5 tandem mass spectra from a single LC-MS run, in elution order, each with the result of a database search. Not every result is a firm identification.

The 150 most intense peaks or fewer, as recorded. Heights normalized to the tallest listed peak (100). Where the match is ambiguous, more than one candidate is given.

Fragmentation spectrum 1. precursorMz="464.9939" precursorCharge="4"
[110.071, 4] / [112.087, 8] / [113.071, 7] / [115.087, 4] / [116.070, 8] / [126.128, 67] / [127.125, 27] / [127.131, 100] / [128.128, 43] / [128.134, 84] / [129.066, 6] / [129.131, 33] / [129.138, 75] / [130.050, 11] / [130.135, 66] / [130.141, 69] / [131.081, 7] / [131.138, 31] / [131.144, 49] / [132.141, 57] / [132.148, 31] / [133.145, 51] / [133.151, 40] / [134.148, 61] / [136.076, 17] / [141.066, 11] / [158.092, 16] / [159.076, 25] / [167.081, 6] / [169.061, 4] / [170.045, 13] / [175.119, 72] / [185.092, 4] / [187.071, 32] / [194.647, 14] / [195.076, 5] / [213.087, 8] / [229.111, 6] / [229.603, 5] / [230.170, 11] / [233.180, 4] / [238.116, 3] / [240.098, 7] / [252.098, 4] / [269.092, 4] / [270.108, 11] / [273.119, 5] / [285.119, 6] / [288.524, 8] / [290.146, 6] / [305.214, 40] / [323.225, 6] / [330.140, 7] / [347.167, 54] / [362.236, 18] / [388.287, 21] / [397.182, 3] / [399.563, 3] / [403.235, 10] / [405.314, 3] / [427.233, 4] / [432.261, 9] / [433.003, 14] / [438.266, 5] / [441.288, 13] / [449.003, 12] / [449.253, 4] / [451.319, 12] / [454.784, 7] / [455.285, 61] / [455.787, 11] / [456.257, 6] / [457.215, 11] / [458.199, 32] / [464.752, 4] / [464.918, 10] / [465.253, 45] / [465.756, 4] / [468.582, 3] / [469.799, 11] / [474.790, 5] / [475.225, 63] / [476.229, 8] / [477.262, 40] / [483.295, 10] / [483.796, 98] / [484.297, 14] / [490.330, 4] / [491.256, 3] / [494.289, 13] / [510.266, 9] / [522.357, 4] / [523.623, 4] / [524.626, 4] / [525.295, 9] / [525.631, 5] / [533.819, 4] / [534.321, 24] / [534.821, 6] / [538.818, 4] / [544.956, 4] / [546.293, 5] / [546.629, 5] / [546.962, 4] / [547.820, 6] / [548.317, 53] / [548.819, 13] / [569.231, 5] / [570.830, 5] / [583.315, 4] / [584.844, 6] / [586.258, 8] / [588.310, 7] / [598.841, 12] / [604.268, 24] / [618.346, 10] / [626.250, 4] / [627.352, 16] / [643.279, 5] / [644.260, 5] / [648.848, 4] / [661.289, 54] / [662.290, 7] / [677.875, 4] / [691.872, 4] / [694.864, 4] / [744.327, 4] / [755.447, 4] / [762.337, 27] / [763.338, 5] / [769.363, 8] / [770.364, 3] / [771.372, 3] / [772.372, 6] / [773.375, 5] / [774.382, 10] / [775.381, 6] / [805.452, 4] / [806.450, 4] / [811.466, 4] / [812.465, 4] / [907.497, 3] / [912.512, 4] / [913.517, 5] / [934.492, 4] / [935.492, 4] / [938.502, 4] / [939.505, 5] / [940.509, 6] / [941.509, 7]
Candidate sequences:
  (tmtpro)-GDK(tmtpro)GETGEQGDR | 0.99
Annotation: 112.087 Imm-R-NH3, 126.128 reporter ion, 127.125 reporter ion, 127.131 reporter ion, 128.128 reporter ion, 128.134 reporter ion, 129.131 reporter ion, 129.138 reporter ion, 130.135 reporter ion, 130.141 reporter ion, 131.081 internal TG-CO, 131.138 reporter ion, 131.144 reporter ion, 132.141 reporter ion, 132.148 reporter ion, 133.145 reporter ion, 133.151 reporter ion, 134.148 reporter ion, 141.066 internal TG-H2O, 158.092 y1-NH3, 159.076 internal TG, 169.061 internal GE-H2O, 175.119 y1, 187.071 internal GE, 229.111 y4-H2O²⁺, 229.603 y4-NH3²⁺, 238.116 y4²⁺, 273.119 y2-NH3, 290.146 y2, 305.214 intact tag, 330.140 y3-NH3, 347.167 y3, 362.236 b1, 455.285 b3²⁺, 455.787 b3²⁺ isotope, 457.215 y4-H2O, 458.199 y4-NH3, 474.790 b4-H2O²⁺, 475.225 y4, 476.229 y4 isotope, 477.262 b2, 483.796 b4²⁺, 484.297 b4²⁺ isotope, 490.330 internal K(tmtpro)G, 548.317 b5²⁺, 548.819 b5²⁺ isotope, 586.258 y5-H2O, 598.841 b6²⁺, 604.268 y5, 618.346 b7-H2O²⁺, 627.352 b7²⁺, 643.279 y6-H2O, 644.260 y6-NH3, 661.289 y6, 662.290 y6 isotope, 691.872 b8²⁺, 744.327 y7-H2O, 762.337 y7, 763.338 y7 isotope

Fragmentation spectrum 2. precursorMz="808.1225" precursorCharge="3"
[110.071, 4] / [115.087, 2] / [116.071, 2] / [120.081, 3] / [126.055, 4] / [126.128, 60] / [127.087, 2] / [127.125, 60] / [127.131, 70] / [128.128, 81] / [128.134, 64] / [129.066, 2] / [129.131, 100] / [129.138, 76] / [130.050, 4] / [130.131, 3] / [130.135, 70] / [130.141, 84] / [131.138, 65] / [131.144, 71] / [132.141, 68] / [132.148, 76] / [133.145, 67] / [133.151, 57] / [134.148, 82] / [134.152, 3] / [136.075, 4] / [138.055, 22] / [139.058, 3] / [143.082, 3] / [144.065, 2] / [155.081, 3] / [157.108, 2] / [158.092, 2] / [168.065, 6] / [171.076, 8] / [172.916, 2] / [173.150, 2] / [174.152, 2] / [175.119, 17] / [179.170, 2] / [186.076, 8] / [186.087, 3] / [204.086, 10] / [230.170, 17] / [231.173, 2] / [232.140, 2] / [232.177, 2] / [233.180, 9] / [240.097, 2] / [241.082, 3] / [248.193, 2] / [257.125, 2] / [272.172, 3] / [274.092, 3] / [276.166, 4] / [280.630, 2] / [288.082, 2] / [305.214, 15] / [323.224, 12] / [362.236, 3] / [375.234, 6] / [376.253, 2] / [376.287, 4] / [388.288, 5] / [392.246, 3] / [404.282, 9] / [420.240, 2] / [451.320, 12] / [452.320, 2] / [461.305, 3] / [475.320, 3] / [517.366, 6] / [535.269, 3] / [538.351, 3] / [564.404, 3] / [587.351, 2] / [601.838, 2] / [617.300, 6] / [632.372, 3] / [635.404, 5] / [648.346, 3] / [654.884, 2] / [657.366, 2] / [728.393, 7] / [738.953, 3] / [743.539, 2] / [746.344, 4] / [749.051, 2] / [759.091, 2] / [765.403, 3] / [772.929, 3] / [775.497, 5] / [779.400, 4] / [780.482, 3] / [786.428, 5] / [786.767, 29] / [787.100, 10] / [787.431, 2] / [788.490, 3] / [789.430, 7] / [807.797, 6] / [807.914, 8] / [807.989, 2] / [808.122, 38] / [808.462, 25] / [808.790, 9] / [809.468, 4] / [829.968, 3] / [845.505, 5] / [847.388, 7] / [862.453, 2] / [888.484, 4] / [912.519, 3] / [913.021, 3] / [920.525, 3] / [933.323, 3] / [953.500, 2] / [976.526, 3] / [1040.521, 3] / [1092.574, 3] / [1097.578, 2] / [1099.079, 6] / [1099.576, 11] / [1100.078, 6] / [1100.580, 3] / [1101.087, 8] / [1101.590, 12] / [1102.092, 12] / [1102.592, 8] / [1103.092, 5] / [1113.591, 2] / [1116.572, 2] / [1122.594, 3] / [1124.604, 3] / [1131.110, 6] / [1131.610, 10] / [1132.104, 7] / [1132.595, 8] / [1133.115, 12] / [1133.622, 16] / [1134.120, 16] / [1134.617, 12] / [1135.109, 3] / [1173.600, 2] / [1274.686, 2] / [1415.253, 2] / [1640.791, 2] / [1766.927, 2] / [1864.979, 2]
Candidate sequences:
  (tmtpro)-VLVNDAQK(tmtpro)VTEGQQER | 0.90
Annotation: 126.128 reporter ion, 127.125 reporter ion, 127.131 reporter ion, 128.128 reporter ion, 128.134 reporter ion, 129.131 reporter ion, 129.138 reporter ion, 130.131 reporter ion, 130.135 reporter ion, 130.141 reporter ion, 131.138 reporter ion, 131.144 reporter ion, 132.141 reporter ion, 132.148 reporter ion, 133.145 reporter ion, 133.151 reporter ion, 134.148 reporter ion, 134.152 reporter ion, 157.108 y1-H2O, 158.092 y1-NH3, 175.119 y1, 305.214 intact tag, 376.287 a1, 404.282 b1, 517.366 b2, 617.300 y5, 738.953 b8²⁺, 746.344 y6, 788.490 b9²⁺, 789.430 y11²⁺, 808.122 precursor³⁺, 808.462 precursor³⁺ isotope, 808.790 precursor³⁺ 2nd isotope, 845.505 b5, 847.388 y7, 953.500 y14²⁺

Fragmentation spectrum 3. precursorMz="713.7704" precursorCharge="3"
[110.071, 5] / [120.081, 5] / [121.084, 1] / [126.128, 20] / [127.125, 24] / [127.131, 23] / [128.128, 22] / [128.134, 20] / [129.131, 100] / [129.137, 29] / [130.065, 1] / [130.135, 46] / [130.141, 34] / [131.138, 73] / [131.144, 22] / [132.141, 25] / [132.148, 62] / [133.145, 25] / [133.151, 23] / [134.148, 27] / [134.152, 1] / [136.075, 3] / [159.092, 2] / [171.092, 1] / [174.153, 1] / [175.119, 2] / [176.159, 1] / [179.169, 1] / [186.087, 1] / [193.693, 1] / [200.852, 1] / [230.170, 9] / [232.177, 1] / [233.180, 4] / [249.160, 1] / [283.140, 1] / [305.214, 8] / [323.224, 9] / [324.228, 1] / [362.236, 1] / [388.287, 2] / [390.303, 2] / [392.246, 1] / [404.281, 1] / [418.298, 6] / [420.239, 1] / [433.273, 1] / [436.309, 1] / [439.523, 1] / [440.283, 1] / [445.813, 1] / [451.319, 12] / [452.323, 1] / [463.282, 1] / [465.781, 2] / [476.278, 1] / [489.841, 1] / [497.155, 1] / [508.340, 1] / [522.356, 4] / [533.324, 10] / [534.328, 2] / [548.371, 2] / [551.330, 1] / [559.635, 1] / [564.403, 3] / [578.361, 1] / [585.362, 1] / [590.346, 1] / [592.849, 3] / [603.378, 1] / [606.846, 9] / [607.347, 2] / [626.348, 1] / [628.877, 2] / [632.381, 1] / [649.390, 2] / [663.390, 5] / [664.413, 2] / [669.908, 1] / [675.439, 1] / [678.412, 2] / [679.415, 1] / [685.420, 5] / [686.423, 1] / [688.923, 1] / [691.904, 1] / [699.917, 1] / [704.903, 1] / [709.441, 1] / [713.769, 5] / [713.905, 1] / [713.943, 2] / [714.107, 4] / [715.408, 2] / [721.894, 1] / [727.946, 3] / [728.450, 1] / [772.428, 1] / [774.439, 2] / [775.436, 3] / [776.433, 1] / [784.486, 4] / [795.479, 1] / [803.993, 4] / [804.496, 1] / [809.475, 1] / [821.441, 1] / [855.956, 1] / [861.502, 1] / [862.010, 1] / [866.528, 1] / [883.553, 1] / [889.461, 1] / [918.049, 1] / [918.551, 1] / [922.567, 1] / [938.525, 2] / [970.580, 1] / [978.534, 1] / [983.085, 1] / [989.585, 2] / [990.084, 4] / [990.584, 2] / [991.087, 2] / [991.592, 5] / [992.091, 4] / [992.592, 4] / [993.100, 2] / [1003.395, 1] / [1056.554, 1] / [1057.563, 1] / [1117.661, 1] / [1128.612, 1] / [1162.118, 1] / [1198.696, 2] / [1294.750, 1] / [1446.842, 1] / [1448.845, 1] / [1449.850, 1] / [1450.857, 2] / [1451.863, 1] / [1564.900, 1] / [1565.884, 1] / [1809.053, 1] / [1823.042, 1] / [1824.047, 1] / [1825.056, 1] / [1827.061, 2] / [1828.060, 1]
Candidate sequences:
  (tmtpro)-LDGK(tmtpro)FSVVYAK(tmtpro) | 0.99
Annotation: 120.081 Imm-F, 121.084 Imm-F isotope, 126.128 reporter ion, 127.125 reporter ion, 127.131 reporter ion, 128.128 reporter ion, 128.134 reporter ion, 129.131 reporter ion, 129.137 reporter ion, 130.135 reporter ion, 130.141 reporter ion, 131.138 reporter ion, 131.144 reporter ion, 132.141 reporter ion, 132.148 reporter ion, 133.145 reporter ion, 133.151 reporter ion, 134.148 reporter ion, 134.152 reporter ion, 136.075 Imm-Y, 305.214 intact tag, 390.303 a1, 418.298 b1, 451.319 y1, 452.323 y1 isotope, 522.356 y2, 533.324 b2, 534.328 b2 isotope, 585.362 b5²⁺, 590.346 b3, 628.877 b6²⁺, 678.412 b7²⁺, 685.420 y3, 686.423 y3 isotope, 713.769 precursor³⁺, 714.107 precursor³⁺ isotope, 727.946 b8²⁺, 728.450 b8²⁺ isotope, 784.486 y4, 795.479 y9-NH3²⁺, 803.993 y9²⁺, 804.496 y9²⁺ isotope, 809.475 b9²⁺, 861.502 y10²⁺, 862.010 y10²⁺ isotope, 866.528 y5-NH3, 883.553 y5, 970.580 y6, 1117.661 y7

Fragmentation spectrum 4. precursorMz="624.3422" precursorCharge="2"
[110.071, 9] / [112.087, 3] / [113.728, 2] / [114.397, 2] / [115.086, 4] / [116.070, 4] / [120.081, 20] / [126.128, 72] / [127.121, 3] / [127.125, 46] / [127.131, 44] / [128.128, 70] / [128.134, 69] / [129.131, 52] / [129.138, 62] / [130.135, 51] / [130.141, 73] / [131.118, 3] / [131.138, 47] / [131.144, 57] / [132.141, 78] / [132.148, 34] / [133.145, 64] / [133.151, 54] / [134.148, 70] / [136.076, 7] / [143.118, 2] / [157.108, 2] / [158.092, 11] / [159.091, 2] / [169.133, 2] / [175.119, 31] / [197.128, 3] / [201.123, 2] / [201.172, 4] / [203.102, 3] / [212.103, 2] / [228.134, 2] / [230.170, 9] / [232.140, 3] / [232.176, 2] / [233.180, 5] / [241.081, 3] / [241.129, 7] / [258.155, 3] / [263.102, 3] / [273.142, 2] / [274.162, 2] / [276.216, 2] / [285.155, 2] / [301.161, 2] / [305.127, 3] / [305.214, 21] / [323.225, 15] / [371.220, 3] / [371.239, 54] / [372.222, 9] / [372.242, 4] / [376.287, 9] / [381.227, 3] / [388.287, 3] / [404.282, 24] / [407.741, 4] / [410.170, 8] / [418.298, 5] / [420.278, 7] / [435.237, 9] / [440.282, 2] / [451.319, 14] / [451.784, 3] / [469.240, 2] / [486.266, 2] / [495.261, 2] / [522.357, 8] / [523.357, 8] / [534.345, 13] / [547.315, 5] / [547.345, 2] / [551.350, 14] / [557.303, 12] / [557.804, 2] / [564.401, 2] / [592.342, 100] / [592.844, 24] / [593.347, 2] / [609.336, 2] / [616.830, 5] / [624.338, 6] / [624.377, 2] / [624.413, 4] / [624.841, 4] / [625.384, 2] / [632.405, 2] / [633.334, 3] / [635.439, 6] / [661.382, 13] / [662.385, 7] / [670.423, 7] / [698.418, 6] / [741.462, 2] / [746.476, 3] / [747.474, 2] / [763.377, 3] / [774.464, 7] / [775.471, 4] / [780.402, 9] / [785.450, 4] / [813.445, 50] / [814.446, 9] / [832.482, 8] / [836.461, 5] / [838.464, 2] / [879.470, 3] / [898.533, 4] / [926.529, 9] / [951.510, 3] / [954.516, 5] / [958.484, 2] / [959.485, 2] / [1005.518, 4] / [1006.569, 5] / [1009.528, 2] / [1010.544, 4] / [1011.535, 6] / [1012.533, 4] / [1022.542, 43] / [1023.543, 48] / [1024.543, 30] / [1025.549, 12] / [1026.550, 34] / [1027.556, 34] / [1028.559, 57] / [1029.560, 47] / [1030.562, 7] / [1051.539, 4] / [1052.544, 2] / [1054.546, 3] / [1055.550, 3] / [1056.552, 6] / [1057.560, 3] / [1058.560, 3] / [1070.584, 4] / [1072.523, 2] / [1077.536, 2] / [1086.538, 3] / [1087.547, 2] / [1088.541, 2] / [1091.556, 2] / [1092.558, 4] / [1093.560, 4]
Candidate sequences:
  (tmtpro)-VFFDLM(ox)R | 0.75
  another sequence or form | 0.25
Annotation: 112.087 Imm-R-NH3, 120.081 Imm-F, 126.128 reporter ion, 127.121 reporter ion, 127.125 reporter ion, 127.131 reporter ion, 128.128 reporter ion, 128.134 reporter ion, 129.131 reporter ion, 129.138 reporter ion, 130.135 reporter ion, 130.141 reporter ion, 131.138 reporter ion, 131.144 reporter ion, 132.141 reporter ion, 132.148 reporter ion, 133.145 reporter ion, 133.151 reporter ion, 134.148 reporter ion, 157.108 y1-H2O, 158.092 y1-NH3, 175.119 y1, 258.155 y2-CH4SO, 305.127 y2-NH3, 305.214 intact tag, 371.239 y3-CH4SO, 372.242 y3-CH4SO isotope, 376.287 a1, 404.282 b1, 410.170 internal FFD, 435.237 y3, 486.266 y4-CH4SO, 551.350 b2, 592.342 precursor-CH4SO²⁺, 592.844 precursor-CH4SO²⁺ isotope, 593.347 precursor-CH4SO²⁺ 2nd isotope, 624.338 precursor²⁺, 624.841 precursor²⁺ isotope, 633.334 y5-CH4SO, 670.423 a3, 698.418 b3, 780.402 y6-CH4SO, 785.450 a4, 813.445 b4, 814.446 b4 isotope, 898.533 a5, 926.529 b5, 1055.550 b6-H2O

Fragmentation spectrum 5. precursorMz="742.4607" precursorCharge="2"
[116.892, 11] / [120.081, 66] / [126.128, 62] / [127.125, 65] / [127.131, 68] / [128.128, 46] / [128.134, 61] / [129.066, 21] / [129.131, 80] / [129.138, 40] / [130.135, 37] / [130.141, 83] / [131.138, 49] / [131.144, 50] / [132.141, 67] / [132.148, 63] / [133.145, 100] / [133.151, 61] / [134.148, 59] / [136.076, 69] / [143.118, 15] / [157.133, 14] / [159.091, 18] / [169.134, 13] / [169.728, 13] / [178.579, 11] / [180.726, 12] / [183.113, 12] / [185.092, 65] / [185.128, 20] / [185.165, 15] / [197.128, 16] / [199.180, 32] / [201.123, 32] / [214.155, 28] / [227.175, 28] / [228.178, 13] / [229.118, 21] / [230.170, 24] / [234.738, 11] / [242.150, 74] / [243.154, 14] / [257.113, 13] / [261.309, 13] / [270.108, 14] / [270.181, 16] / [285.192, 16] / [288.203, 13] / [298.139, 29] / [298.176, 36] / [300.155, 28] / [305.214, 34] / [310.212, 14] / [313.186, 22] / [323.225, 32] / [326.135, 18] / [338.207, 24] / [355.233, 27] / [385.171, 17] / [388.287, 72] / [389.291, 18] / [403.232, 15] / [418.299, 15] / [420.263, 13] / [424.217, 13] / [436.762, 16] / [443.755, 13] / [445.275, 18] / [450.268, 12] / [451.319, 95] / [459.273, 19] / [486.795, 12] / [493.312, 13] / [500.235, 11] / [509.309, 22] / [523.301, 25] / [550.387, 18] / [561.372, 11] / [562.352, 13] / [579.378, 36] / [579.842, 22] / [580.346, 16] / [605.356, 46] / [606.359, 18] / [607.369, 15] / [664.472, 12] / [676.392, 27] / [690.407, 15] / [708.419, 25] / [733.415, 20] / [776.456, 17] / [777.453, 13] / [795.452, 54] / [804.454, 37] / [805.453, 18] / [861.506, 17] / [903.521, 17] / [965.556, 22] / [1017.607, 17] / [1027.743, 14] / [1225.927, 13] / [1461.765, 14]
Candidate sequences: no reliable match

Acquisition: Taxon: Homo sapiens. Enzyme: trypsin. Instrument used: Orbitrap Exploris 480. Fragmentation used: HCD.